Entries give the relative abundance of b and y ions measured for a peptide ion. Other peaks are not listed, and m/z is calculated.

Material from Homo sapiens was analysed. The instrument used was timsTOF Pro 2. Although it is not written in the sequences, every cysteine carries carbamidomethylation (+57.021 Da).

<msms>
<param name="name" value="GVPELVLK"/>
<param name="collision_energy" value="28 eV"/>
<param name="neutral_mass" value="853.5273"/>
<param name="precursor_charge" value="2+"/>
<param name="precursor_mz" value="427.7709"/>
<mz>260.197 359.265 472.349 601.392 698.445</mz>
<intensity>48 44 100 67 57</intensity>
<annotation>"y2" "y3" "y4" "y5" "y6"</annotation>
</msms>

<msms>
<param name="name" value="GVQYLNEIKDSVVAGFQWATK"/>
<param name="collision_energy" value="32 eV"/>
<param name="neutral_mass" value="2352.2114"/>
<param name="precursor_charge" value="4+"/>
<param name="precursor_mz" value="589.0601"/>
<mz>248.160 419.216 504.269 505.277 561.303 624.317 633.336 675.346 775.422 780.404 837.425 908.462</mz>
<intensity>86 62 57 40 68 40 100 45 33 43 54 81</intensity>
<annotation>"y2" "y7^2+" "y9^2+" "y4" "b5" "b11^2+" "y5" "b6" "y14^2+" "y6" "y7" "y8"</annotation>
</msms>

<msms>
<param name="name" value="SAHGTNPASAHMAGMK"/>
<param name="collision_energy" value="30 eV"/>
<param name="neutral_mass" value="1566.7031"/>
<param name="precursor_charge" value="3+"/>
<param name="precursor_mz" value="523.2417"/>
<mz>412.188 537.252 568.247 645.786 665.300 674.311 745.348 832.380 903.418 1000.470</mz>
<intensity>8 81 92 62 100 34 35 40 23 53</intensity>
<annotation>"b9^2+" "y5" "b6" "b14^2+" "b7" "y6" "y7" "y8" "y9" "y10"</annotation>
</msms>

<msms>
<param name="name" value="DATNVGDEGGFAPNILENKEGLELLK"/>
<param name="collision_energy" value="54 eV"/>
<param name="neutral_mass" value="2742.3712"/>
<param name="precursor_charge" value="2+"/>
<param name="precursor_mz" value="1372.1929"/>
<mz>402.162 501.230 558.252 672.429 673.279 801.472 802.321 859.343 1063.433 1134.470 1172.652</mz>
<intensity>50 59 93 57 34 49 27 100 85 69 51</intensity>
<annotation>"b4" "b5" "b6" "y6" "b7" "y7" "b8" "b9" "b11" "b12" "y10"</annotation>
</msms>

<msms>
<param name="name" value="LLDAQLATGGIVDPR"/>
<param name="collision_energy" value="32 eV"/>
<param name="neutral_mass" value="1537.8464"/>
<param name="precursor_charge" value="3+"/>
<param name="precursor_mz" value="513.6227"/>
<mz>227.175 272.172 342.202 413.239 486.267 541.298 599.333 599.351 654.382 656.373 713.388 713.394 814.442 885.479</mz>
<intensity>43 69 57 38 41 50 61 42 55 38 100 44 28 38</intensity>
<annotation>"b2" "y2" "b3" "b4" "y4" "b5" "y12^2+" "y5" "b6" "y6" "y14^2+" "y7" "y8" "y9"</annotation>
</msms>

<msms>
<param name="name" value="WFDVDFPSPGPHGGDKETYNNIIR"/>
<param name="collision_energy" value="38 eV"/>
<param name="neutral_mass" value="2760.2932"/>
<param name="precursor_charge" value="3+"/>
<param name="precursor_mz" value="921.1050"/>
<mz>334.155 449.182 548.250 575.814 661.839 663.277 690.349 792.436 807.405 810.346 884.442 893.484 907.398 927.958 976.485 994.430 1050.019 1107.532 1148.505 1150.621 1157.067 1214.580 1322.670</mz>
<intensity>93 40 59 62 65 60 60 49 60 17 74 19 19 53 100 54 50 52 51 32 98 76 11</intensity>
<annotation>"b2" "b3" "b4" "y9^2+" "y11^2+" "b5" "y12^2+" "y6" "y14^2+" "b6" "y16^2+" "y7" "b7" "y17^2+" "y18^2+" "b8" "y19^2+" "y20^2+" "b10" "y9" "y21^2+" "y22^2+" "y11"</annotation>
</msms>

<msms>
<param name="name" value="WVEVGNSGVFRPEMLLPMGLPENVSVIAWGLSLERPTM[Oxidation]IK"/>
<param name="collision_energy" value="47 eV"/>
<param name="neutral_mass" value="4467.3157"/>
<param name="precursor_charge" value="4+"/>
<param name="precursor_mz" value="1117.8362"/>
<mz>286.155 381.221 415.198 514.266 571.287 605.333 685.330 729.362 772.362 794.882 851.424 865.487 907.967 928.452 1015.559 1050.524 1090.593 1107.066 1128.606 1213.659 1231.622 1260.698 1277.135 1327.706 1328.675 1384.248 1446.777</mz>
<intensity>52 15 50 72 58 40 52 71 73 34 71 41 100 26 6 42 44 63 53 49 22 39 51 74 40 54 32</intensity>
<annotation>"b2" "y6^2+" "b3" "b4" "b5" "y5" "b6" "b13^2+" "b7" "b14^2+" "b15^2+" "y15^2+" "b16^2+" "b9" "y18^2+" "b19^2+" "y9" "b20^2+" "y20^2+" "y22^2+" "b11" "y11" "b23^2+" "y24^2+" "b12" "y25^2+" "y12"</annotation>
</msms>

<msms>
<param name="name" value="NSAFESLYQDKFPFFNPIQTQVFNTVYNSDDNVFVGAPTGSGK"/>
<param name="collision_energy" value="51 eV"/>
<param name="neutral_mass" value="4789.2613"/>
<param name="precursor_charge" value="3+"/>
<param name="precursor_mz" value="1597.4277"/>
<mz>546.288 674.347 773.415 920.484 1040.468 1430.659 1450.681 1680.812</mz>
<intensity>82 98 9 84 56 83 48 100</intensity>
<annotation>"y6" "y8" "y9" "y10" "b9" "b12" "y15" "y31^2+"</annotation>
</msms>

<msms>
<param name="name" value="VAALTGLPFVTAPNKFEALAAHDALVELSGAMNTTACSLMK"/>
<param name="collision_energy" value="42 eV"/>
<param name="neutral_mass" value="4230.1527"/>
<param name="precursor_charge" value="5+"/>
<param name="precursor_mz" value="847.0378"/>
<mz>242.150 319.654 355.234 405.696 456.282 513.303 626.387 638.300 709.337 810.385 911.432 913.446 914.504 1006.564 1025.475 1156.516</mz>
<intensity>62 4 43 65 50 47 29 36 100 51 24 29 31 36 23 38</intensity>
<annotation>"b3" "y5^2+" "b4" "y7^2+" "b5" "b6" "b7" "y5" "y6" "y7" "y8" "y17^2+" "b18^2+" "b20^2+" "y9" "y10"</annotation>
</msms>

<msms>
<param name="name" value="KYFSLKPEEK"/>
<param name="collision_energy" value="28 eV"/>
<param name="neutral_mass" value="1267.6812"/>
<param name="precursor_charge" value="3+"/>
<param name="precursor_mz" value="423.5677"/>
<mz>276.155 439.234 502.251 561.795 630.346 830.462 977.530</mz>
<intensity>78 66 61 100 34 83 33</intensity>
<annotation>"y2" "b3" "y4" "b9^2+" "y5" "y7" "y8"</annotation>
</msms>

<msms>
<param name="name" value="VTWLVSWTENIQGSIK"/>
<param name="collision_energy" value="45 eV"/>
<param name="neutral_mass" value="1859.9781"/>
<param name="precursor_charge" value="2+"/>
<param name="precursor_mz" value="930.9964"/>
<mz>260.197 347.229 387.203 404.250 500.287 532.309 599.355 645.393 686.387 759.436 872.466 888.479 973.514 989.526 1102.557 1175.605 1262.638 1361.706 1474.790</mz>
<intensity>33 44 45 37 84 40 70 31 32 29 14 43 26 24 19 61 100 36 19</intensity>
<annotation>"y2" "y3" "b3" "y4" "b4" "y5" "b5" "y6" "b6" "y7" "b7" "y8" "b8" "y9" "b9" "y10" "y11" "y12" "y13"</annotation>
</msms>

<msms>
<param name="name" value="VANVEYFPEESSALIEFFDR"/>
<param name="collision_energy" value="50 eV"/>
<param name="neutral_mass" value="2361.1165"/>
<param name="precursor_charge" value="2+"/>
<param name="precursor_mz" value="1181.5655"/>
<mz>384.224 513.267 676.330 713.325 823.398 826.409 1049.494</mz>
<intensity>97 56 93 95 100 90 19</intensity>
<annotation>"b4" "b5" "b6" "y5" "b7" "y6" "b9"</annotation>
</msms>

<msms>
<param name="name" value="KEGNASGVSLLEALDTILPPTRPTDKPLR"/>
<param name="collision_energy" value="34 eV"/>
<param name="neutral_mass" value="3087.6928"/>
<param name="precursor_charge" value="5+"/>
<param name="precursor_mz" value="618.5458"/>
<mz>385.256 472.246 500.246 513.351 587.278 590.844 593.309 628.378 639.370 644.300 695.912 729.425 743.368 752.454 802.978 826.478 830.400 860.491 917.033 943.484 952.552 1017.073 1056.568 1073.615 1185.611 1256.648</mz>
<intensity>47 46 36 35 67 48 39 36 100 38 58 39 47 43 84 37 62 43 43 76 44 67 18 55 25 17</intensity>
<annotation>"y3" "b10^2+" "b5" "y4" "b6" "y10^2+" "b12^2+" "y5" "y11^2+" "b7" "y12^2+" "y6" "b8" "y13^2+" "y14^2+" "y7" "b9" "y15^2+" "y16^2+" "b10" "y17^2+" "y18^2+" "b11" "y19^2+" "b12" "b13"</annotation>
</msms>